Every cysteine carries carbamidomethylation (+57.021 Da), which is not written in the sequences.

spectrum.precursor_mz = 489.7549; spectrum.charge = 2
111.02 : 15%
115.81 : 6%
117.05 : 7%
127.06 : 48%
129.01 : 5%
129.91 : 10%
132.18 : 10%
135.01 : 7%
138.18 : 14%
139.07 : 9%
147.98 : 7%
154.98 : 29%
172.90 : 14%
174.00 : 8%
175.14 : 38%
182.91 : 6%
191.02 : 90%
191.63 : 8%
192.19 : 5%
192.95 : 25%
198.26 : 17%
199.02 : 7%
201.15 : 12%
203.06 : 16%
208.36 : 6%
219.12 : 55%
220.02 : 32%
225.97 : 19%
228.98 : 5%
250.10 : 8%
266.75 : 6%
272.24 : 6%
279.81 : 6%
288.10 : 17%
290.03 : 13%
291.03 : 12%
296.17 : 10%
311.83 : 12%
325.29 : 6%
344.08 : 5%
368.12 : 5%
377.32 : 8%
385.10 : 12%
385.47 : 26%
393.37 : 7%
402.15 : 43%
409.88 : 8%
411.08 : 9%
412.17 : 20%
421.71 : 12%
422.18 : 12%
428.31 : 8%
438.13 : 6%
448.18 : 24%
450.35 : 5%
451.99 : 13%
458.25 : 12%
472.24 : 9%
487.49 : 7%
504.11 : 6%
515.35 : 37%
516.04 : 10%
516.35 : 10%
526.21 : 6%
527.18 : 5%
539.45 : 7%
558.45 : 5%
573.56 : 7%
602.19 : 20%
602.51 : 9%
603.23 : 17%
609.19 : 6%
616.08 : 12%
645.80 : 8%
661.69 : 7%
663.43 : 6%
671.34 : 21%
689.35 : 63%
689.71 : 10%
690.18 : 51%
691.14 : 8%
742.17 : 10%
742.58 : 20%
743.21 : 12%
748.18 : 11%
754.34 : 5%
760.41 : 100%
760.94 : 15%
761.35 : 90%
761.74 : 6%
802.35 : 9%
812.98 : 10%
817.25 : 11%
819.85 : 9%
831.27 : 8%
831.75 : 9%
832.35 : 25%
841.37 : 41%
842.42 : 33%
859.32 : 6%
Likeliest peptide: M(ox)AASSLNIR
How sure: 0.99
Molecular formula: C39H71N13O14S | Bond coverage: 8 of 8 | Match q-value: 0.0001 | Taxon: Mus musculus | Observed mass: 977.495 Da | Order taken from the database: none
Fragment ions: 760.41 = y7; 191.02 = a2; 689.35 = y6; 219.12 = b2; 402.15 = y3; 175.14 = y1; 515.35 = y4; 602.19 = y5; 288.10 = y2; 290.03 = b3; 201.15 = b2-18; 831.27 = y8; 377.32 = b4

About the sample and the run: The sample comes from Mus musculus. Enzymatic digestion was performed using trypsin. Low-resolution MS/MS; allow 0.5 m/z on fragment masses.